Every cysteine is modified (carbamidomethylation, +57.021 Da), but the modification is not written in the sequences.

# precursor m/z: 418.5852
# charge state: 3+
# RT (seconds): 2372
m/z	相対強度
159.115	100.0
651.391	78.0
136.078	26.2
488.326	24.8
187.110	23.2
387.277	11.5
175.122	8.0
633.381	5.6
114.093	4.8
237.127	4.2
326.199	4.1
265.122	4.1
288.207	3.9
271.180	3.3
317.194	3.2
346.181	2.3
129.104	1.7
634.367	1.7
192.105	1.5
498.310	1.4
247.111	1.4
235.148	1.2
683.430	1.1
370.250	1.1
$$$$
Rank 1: LDDVKPIGLGAR
Match probability: 0.60
Annotated peaks: y(1) = 175.122 | y(7) = 683.430

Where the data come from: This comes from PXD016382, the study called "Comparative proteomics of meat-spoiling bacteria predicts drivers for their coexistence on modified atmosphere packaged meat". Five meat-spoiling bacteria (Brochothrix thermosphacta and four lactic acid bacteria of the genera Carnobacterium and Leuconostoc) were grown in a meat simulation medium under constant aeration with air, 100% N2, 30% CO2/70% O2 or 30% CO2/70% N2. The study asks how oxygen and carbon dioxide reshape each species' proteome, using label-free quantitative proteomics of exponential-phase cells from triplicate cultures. Sample conditions: material: bacterial cells; medium: meat simulation medium; time: exponential growth phase. Peptides were generated by digestion with trypsin. How were the spectra acquired? On Q Exactive HF-X, using HCD.